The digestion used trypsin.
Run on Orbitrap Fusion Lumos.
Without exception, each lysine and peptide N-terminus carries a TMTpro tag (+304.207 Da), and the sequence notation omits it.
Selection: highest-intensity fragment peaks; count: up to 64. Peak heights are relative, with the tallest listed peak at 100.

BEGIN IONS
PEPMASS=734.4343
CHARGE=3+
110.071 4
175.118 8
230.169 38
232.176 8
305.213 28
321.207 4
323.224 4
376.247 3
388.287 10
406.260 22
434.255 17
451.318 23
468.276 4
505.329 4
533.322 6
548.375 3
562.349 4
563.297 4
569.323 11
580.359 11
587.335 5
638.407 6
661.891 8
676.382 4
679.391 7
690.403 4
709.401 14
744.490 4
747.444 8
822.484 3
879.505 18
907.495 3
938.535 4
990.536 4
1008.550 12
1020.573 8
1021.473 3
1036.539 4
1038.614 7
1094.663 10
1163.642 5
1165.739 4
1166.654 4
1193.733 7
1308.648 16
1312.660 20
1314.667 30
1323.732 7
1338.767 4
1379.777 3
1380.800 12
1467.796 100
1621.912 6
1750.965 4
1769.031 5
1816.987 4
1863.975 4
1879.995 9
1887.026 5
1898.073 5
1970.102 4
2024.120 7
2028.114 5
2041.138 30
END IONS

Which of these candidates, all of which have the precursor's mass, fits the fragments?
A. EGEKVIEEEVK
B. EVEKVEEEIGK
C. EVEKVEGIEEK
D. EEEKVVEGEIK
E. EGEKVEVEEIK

Answer: C (EVEKVEGIEEK). Count of matched b and y ions: 3 for A, 9 for B, 14 for C, 6 for D and 6 for E.

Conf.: high
Fragment assignments: intact tag 305.213; y1 451.318; a1 406.260; y5 879.505; b1 434.255; y3 709.401; y6 1008.550; y2 580.359; b4 1094.663; b6^2 661.891; b5 1193.733; b2 533.322; b9 1621.912; a5 1165.739; y2-18 562.349; b7^2 690.403; b10 1750.965; a2 505.329; y6-18 990.536; y4 822.484